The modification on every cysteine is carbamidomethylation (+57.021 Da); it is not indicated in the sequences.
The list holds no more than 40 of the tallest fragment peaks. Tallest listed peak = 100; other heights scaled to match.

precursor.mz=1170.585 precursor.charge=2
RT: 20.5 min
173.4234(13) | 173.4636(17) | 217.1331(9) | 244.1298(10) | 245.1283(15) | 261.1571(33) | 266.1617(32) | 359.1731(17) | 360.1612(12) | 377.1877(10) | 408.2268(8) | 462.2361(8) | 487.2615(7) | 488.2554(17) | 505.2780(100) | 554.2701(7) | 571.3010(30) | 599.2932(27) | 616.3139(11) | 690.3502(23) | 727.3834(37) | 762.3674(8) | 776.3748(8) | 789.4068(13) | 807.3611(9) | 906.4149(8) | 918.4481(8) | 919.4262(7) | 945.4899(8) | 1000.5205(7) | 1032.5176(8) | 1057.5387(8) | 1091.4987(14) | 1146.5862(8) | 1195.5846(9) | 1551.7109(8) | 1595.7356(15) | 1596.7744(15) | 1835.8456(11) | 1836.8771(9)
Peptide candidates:
#1 LGYQHKW[Oxidation]AGHNSGVVGQPFNK [favoured, 70%]
Neutral mass: 2339.155 Da
Assignments:
* 261.16 = y2+ +NK
* 408.23 = y3+ +F
* 505.28 = y4+ +P
* 690.35 = y6+ +GQ
* 1146.59 = y11+
* 462.24 = b4+
* 599.29 = b5+ +H
* 727.38 = b6+ +K
* 1057.54 = b9+ +W[Oxidation]AG
* 776.37 = b14++
* 918.45 = b17++ +VGQ
* 244.13 = y2-NH3+
* 488.26 = y4-NH3+
* 616.31 = y5-NH3+
* 1596.77 = y15-NH3+
* 571.30 = a5+
* 217.13 = int. PF-CO
* 245.13 = int. PF
* 266.16 = int. HK
* 359.17 = int. PFN

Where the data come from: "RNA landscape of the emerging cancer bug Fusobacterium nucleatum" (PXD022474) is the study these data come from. Species of origin: Fusobacterium nucleatum subsp. nucleatum ATCC 23726. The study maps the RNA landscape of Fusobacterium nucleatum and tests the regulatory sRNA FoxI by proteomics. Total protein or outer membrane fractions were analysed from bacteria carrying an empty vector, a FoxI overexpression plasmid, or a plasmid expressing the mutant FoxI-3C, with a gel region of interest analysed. Protease used: trypsin. The instrument in this experiment was Orbitrap Fusion; ions were fragmented by HCD.